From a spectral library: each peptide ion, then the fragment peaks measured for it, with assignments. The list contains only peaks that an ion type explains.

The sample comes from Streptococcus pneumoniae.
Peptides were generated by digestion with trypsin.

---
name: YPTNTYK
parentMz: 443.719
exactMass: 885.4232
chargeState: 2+
peaks:
- {mz: 129.102, ab: 1203, annotation: "y(1)-H2O"}
- {mz: 130.086, ab: 558, annotation: "y(1)-NH3"}
- {mz: 136.076, ab: 9999, annotation: "Imm-Y"}
- {mz: 233.129, ab: 481, annotation: "a(2)"}
- {mz: 261.124, ab: 527, annotation: "b(2)"}
- {mz: 295.140, ab: 514, annotation: "PTN-H2O internal"}
- {mz: 310.177, ab: 745, annotation: "y(2)"}
- {mz: 313.151, ab: 823, annotation: "PTN internal"}
- {mz: 317.147, ab: 318, annotation: "TNT internal"}
- {mz: 362.188, ab: 6996, annotation: "y(6)++"}
- {mz: 411.226, ab: 587, annotation: "y(3)"}
- {mz: 414.198, ab: 1271, annotation: "PTNT internal"}
- {mz: 525.267, ab: 1473, annotation: "y(4)"}
- {mz: 549.268, ab: 295, annotation: "a(5)"}
- {mz: 559.252, ab: 697, annotation: "b(5)-H2O"}
- {mz: 577.258, ab: 462, annotation: "b(5)"}
- {mz: 608.304, ab: 524, annotation: "y(5)-H2O"}
- {mz: 626.315, ab: 5346, annotation: "y(5)"}
- {mz: 705.358, ab: 378, annotation: "y(6)-H2O"}
- {mz: 723.368, ab: 6908, annotation: "y(6)"}
Certainty: confident

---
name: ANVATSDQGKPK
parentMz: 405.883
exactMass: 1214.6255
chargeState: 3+
peaks:
- {mz: 129.102, ab: 4836, annotation: "y(1)-H2O"}
- {mz: 145.097, ab: 1465, annotation: "AT-CO internal"}
- {mz: 169.061, ab: 4521, annotation: "b(2)-NH3"}
- {mz: 173.092, ab: 1091, annotation: "AT internal"}
- {mz: 186.087, ab: 9999, annotation: "b(2)"}
- {mz: 186.123, ab: 2719, annotation: "GK internal"}
- {mz: 189.087, ab: 1611, annotation: "TS internal"}
- {mz: 226.155, ab: 1522, annotation: "y(2)-H2O"}
- {mz: 244.165, ab: 4250, annotation: "y(2)"}
- {mz: 285.156, ab: 1316, annotation: "b(3)"}
- {mz: 380.204, ab: 1914, annotation: "y(7)++"}
- {mz: 429.284, ab: 2763, annotation: "y(4)"}
- {mz: 430.728, ab: 3608, annotation: "y(8)++"}
- {mz: 457.242, ab: 1855, annotation: "b(5)"}
- {mz: 466.246, ab: 1427, annotation: "y(9)++"}
- {mz: 540.315, ab: 1648, annotation: "y(5)-NH3"}
- {mz: 557.341, ab: 3720, annotation: "y(5)"}
- {mz: 672.368, ab: 3755, annotation: "y(6)"}
- {mz: 759.399, ab: 6186, annotation: "y(7)"}
- {mz: 860.449, ab: 2900, annotation: "y(8)"}
- {mz: 931.483, ab: 2763, annotation: "y(9)"}
Certainty: confident

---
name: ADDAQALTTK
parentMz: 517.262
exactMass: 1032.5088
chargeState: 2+
peaks:
- {mz: 129.102, ab: 3135, annotation: "y(1)-H2O"}
- {mz: 147.114, ab: 4372, annotation: "y(1)"}
- {mz: 159.076, ab: 6686, annotation: "a(2)"}
- {mz: 187.071, ab: 7521, annotation: "b(2)"}
- {mz: 302.098, ab: 8962, annotation: "b(3)"}
- {mz: 349.208, ab: 4744, annotation: "y(3)"}
- {mz: 533.330, ab: 9999, annotation: "y(5)"}
- {mz: 661.386, ab: 9446, annotation: "y(6)"}
- {mz: 732.427, ab: 6845, annotation: "y(7)"}
- {mz: 847.453, ab: 9127, annotation: "y(8)"}
- {mz: 848.458, ab: 9159, annotation: "y(8) M+1"}
- {mz: 962.474, ab: 3750, annotation: "y(9)"}
Certainty: confident

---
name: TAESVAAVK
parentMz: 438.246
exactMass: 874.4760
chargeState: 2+
peaks:
- {mz: 129.102, ab: 1511, annotation: "y(1)-H2O"}
- {mz: 145.097, ab: 9999, annotation: "a(2)"}
- {mz: 173.092, ab: 5986, annotation: "b(2)"}
- {mz: 242.150, ab: 737, annotation: "VAA internal"}
- {mz: 246.181, ab: 1798, annotation: "y(2)"}
- {mz: 258.146, ab: 724, annotation: "SVA internal"}
- {mz: 317.219, ab: 1745, annotation: "y(3)"}
- {mz: 329.182, ab: 1450, annotation: "SVAA internal"}
- {mz: 388.256, ab: 1788, annotation: "y(4)"}
- {mz: 574.356, ab: 3911, annotation: "y(6)"}
- {mz: 685.385, ab: 1658, annotation: "y(7)-H2O"}
- {mz: 703.399, ab: 7372, annotation: "y(7)"}
- {mz: 774.435, ab: 2152, annotation: "y(8)"}
Certainty: confident